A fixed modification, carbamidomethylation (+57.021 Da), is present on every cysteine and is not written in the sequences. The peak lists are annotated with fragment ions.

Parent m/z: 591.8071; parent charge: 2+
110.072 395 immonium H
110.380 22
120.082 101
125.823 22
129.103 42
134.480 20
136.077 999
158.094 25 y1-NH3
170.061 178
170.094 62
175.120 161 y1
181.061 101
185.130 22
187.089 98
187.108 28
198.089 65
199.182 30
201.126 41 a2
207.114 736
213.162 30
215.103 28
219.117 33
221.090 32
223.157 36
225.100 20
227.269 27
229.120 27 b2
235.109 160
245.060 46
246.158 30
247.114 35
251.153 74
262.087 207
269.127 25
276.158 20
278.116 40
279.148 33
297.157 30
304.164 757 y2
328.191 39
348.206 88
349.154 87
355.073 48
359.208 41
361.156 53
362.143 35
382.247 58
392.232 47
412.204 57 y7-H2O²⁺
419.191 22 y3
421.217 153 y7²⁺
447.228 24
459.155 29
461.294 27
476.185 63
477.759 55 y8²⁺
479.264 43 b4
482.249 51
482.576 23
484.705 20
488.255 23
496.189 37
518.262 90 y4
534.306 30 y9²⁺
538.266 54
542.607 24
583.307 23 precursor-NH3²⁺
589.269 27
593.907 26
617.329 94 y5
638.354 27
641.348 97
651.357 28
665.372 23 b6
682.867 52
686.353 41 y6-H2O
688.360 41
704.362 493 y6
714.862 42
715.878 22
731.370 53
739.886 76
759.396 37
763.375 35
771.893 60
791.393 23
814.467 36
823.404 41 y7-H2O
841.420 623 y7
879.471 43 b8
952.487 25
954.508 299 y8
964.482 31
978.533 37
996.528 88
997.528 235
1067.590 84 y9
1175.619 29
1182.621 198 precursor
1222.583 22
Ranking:
* DIIHSVVDER (prob. 90%)
Modified residues: none | Elemental formula: C50H83N15O18 | Precursor mass error: -3.7 ppm | Bonds covered: 9 of 9 | Taxon: Homo sapiens | Precursor neutral mass: 1181.600 Da | Residues the ladder does not order: none

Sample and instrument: The sample under study is from Homo sapiens. For digestion, trypsin was used. The mass spectrometer used was Q Exactive, with HCD as the fragmentation method.